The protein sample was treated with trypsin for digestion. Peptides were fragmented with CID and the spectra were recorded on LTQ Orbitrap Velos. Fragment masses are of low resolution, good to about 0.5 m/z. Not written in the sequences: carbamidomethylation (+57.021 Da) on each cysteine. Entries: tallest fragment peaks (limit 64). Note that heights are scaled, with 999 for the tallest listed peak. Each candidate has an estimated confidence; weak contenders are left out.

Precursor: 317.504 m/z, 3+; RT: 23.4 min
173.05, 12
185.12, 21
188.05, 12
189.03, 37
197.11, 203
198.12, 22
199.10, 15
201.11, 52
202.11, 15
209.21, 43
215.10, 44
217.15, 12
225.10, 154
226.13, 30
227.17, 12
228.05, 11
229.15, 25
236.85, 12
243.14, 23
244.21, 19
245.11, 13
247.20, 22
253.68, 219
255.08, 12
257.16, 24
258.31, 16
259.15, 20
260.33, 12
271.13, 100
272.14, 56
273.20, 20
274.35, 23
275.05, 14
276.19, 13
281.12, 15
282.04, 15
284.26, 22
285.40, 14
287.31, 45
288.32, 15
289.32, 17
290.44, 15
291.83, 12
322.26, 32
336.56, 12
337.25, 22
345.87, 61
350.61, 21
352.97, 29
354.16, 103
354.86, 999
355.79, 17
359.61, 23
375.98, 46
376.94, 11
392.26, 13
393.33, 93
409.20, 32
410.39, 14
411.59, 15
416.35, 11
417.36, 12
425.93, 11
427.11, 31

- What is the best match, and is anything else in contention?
  ELSDIAHR[Label:13C(6)15N(4)] (99%)

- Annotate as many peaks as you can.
  185.12,y1+
322.26,y2+
393.33,y3+
197.11,y3++
253.68,y4++
354.86,y6++
243.14,b2+
225.10,b2-H2O+

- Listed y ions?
  y1, y2, y3, y4 and y6.

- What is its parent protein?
  Fructose-bisphosphate aldolase A (ALDOA, P04075), residues 15 to 22.

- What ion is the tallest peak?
  The ion y6++ gives the peak at m/z 354.86; it corresponds to the last 6 residues (SDIAHR), charge 2+.